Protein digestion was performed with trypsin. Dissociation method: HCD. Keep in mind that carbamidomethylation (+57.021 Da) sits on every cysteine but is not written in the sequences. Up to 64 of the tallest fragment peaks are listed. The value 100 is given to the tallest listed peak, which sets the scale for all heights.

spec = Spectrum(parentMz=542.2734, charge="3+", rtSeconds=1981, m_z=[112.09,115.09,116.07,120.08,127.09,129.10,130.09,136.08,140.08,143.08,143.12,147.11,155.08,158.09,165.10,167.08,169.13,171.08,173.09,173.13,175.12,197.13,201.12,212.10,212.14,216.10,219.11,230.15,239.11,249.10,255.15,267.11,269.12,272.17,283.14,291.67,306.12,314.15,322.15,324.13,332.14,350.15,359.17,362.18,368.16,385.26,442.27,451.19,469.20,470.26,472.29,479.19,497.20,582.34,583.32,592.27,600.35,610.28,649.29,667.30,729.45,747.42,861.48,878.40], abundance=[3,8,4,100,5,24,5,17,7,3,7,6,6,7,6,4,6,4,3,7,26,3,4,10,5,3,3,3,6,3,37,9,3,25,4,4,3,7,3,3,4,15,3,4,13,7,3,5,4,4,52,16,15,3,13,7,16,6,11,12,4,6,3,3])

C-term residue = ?
That is arginine (R).

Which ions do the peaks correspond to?
175.12,y1
272.17,y2
385.26,y3
472.29,y4
600.35,y5
747.42,y6
368.16,b3
497.20,b4
610.28,b5
667.30,b6
878.40,b8
158.09,y1-NH3
255.15,y2-NH3
583.32,y5-NH3
291.67,y5-H2O^2+
350.15,b3-H2O
479.19,b4-H2O
592.27,b5-H2O
649.29,b6-H2O
469.20,a4
127.09,GP-CO internal
155.08,GP internal
173.13,SL-CO internal
201.12,SL internal
212.10,PN internal
216.10,QS internal
239.11,TH internal
249.10,HE-H2O internal
267.11,HE internal
269.12,GPN internal
359.17,PNF internal
112.09,imm(R-NH3)
120.08,imm(F)

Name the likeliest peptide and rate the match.
1) ETHELGPNFQSLPR (firm, 99%)

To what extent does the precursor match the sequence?
The m/z calculates to 542.2741, so the error is -1.3 ppm.

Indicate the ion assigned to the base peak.
The identity of the m/z 120.08 peak is imm(F): the immonium ion of phenylalanine.

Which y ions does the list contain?
y1, y2, y3, y4, y5 and y6.

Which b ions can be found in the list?
b3, b4, b5, b6 and b8.